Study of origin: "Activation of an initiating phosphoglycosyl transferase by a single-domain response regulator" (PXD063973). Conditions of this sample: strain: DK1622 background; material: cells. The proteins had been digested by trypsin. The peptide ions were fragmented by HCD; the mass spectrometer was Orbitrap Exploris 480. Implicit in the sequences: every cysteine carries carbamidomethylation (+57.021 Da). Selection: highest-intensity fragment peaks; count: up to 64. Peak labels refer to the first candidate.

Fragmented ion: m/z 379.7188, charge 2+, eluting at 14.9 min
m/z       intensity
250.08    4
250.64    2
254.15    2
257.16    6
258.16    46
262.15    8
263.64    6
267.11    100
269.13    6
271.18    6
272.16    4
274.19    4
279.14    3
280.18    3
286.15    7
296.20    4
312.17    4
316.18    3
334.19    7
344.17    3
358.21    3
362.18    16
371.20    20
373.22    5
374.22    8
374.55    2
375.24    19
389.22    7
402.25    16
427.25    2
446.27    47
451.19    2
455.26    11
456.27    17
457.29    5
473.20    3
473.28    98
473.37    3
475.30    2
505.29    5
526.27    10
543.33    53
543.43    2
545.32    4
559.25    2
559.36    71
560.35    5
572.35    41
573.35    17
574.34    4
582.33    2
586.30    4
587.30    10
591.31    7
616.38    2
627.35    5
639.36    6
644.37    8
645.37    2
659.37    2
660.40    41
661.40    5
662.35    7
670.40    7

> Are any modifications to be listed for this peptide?
No, none.

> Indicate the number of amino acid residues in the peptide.
It has 7 residues.

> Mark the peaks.
y(5) at 473.28 | a(2) at 258.16 | y(6) at 572.35 | p-NH3++ at 371.20 | y(4) at 402.25 | b(2) at 286.15 | y(2)-NH3 at 257.16 | y(2) at 274.19

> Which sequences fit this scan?
1. WVAGAVR (85%)
2. something unlisted (15%)